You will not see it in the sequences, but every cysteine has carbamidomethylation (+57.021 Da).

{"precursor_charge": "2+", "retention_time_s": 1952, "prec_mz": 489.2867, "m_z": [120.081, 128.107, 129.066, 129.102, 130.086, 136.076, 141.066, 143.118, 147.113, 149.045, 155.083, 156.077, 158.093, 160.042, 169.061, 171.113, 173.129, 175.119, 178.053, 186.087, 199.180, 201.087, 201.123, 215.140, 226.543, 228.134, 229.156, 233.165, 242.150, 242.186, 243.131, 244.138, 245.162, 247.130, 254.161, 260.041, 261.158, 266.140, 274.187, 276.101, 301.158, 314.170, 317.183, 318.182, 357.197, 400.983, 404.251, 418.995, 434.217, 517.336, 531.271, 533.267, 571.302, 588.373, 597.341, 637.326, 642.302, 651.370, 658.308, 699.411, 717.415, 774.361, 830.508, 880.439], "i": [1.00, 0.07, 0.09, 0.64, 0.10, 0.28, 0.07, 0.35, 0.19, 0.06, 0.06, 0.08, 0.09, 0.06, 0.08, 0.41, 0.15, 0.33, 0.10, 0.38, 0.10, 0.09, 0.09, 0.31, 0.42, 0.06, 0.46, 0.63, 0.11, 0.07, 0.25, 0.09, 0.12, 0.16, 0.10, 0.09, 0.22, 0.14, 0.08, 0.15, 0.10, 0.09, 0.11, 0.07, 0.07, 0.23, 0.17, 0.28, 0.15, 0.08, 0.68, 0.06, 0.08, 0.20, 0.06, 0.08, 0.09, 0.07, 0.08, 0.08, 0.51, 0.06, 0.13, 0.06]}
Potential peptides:
1. FLEAIKEK, high, 99%
Modified residues: none; Calculated mass: 976.5593 Da; Error: -0.5 ppm; Backbone bonds with an ion: 6 of 7; Protein's organism: Fervidobacterium changbaicum; Neutral mass: 976.559 Da; Order not fixed by the main ion series: K6-E7
Annotation: 147.113 (y1), 404.251 (y3), 517.336 (y4), 588.373 (y5), 717.415 (y6), 830.508 (y7), 261.158 (b2), 129.102 (y1-H2O), 130.086 (y1-NH3), 699.411 (y6-H2O), 233.165 (a2), 314.170 (int LEA), 120.081 (F immonium)

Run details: The biological material was derived from Fervidobacterium changbaicum. Conditions of this sample: strain: CBS-1; genome: CP026721. Proteolysis: trypsin. MS instrument: Orbitrap Exploris 480.